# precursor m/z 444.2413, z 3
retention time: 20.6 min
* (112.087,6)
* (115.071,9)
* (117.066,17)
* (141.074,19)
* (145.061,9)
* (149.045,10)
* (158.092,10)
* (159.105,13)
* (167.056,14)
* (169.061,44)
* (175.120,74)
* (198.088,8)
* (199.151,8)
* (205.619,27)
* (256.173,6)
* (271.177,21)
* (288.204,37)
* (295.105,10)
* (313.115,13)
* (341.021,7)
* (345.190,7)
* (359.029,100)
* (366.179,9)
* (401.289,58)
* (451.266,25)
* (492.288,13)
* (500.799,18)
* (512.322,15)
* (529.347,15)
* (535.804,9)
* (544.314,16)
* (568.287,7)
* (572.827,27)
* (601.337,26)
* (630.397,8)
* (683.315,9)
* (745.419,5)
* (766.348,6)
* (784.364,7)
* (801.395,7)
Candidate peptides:
1) EGGSVRDTQLIR: almost certain
PTMs: none; Precursor mass error: +1.5 ppm; Explained intensity: 66%; Cleavages seen: 11 of 11; Protein: Thermosome subunit (PFDSM3638_09940, A0A5C0XS07); Position in protein: 206-217; Organism: Pyrococcus furiosus; Observed mass: 1329.702 Da
Ions assigned: 175.120 (y1); 288.204 (y2); 401.289 (y3); 529.347 (y4); 630.397 (y5); 745.419 (y6); 451.266 (y7^2+); 500.799 (y8^2+); 544.314 (y9^2+); 572.827 (y10^2+); 601.337 (y11^2+); 158.092 (y1-NH3); 271.177 (y2-NH3); 512.322 (y4-NH3); 492.288 (y8-NH3^2+); 535.804 (y9-NH3^2+); 169.061 (b2-H2O); 313.115 (b4-H2O); 568.287 (b6-H2O); 683.315 (b7-H2O); 784.364 (b8-H2O); 117.066 (int GS-CO); 145.061 (int GS); 112.087 (imm R-NH3)

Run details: Sample source (organism): Pyrococcus furiosus. Structure-function study of archaeal RNA polymerase and Spt4/5 in Pyrococcus furiosus. Affinity purification-mass spectrometry compared His-tagged RNA polymerase (rpoD-tagged strain) pulldowns with a His-tag-only control strain to identify interacting proteins, four replicates each. Conditions of this sample: strain: HisOnly; material: His-tag affinity eluate from cell lysate; genotype: plasmid expressing 6xHis-tag only; treatment: pulldown bait: His-tag only (control); time: 12 hours growth; medium: half-strength SME with yeast extract, peptone, pyruvate; setting: 95 °C, anaerobic. Proteins were digested with trypsin. Acquired on Q Exactive HF.